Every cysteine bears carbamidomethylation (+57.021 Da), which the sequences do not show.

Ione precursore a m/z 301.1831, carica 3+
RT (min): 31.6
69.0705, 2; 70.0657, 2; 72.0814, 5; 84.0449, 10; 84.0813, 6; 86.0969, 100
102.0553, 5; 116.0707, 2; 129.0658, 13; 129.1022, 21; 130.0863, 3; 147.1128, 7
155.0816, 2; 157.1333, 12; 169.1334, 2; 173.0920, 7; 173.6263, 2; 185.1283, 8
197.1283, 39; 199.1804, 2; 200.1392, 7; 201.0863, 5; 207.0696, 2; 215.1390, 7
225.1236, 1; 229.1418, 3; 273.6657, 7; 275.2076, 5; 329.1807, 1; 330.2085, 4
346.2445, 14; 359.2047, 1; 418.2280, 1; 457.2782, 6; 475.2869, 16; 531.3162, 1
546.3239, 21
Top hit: EILAEAKK
How sure: 99%
Lower-ranked matches: none
Mods: none
Elemental formula: C40H72N10O13
Intensity explained: 79%
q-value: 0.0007
Protein's organism: Staphylococcus aureus
Residues the ladder does not order: E1-I2
Marked peaks: imm E-H2O = 84.0449, imm K-NH3 = 84.0813, imm L/I = 86.0969, a1+ = 102.0553, y1-H2O+ = 129.1022, y1-NH3+ = 130.0863, y1+ = 147.1128, internal LA-CO = 157.1333, internal AE-CO = 173.0920, y3++ = 173.6263, internal LA = 185.1283, internal AK = 200.1392, internal AE = 201.0863, a2+ = 215.1390, b2-H2O+ = 225.1236, y4-H2O++ = 229.1418, y5++ = 273.6657, y2+ = 275.2076, internal EAK = 329.1807, y6++ = 330.2085, y3+ = 346.2445, y4-H2O+ = 457.2782, y4+ = 475.2869, y5+ = 546.3239

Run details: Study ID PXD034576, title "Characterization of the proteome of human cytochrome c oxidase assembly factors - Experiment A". Species: Homo sapiens. Recorded for this sample: strain: HEK293T; material: cultured kidney cells. Cleaved with trypsin. Recorded on LTQ Orbitrap.